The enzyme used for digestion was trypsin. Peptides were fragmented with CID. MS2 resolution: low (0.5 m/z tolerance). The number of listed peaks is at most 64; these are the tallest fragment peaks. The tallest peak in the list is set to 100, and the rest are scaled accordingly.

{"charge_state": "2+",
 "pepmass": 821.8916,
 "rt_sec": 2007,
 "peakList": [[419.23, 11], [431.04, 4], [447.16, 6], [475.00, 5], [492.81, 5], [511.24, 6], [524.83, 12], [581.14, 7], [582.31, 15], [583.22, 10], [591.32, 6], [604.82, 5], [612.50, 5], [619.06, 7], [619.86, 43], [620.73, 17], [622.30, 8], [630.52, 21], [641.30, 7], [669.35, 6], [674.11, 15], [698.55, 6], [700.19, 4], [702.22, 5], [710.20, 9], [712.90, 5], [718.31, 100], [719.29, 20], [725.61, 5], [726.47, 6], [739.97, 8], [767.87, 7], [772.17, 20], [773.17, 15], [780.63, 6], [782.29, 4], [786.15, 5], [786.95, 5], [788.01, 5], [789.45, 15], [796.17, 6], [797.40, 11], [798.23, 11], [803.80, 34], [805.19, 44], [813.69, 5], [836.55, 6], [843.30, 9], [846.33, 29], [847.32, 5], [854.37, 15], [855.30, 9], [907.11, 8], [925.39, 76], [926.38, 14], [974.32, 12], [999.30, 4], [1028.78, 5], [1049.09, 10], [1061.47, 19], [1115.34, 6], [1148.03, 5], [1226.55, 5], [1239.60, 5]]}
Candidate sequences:
1. [Gln->pyro-Glu]-QIASQASQGAPSSSNAR (very strong)
Mods: cyclisation to pyroglutamate on the N-terminus
Chemical formula: C65H107N23O27
Monoisotopic mass: 1641.7707 Da
Precursor mass error: -1.2 ppm
Backbone bonds with an ion: 7 of 16
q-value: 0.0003
Neutral mass: 1641.769 Da
Peaks accounted for: 447.16 y4, 718.31 y7, 789.45 y8, 846.33 y9, 974.32 y10, 1061.47 y11, 511.24 b5, 582.31 b6, 669.35 b7, 797.40 b8, 854.37 b9, 925.39 b10, 641.30 a7, 719.29 y7 13C, 847.32 y9 13C, 855.30 b9 13C, 926.38 b10 13C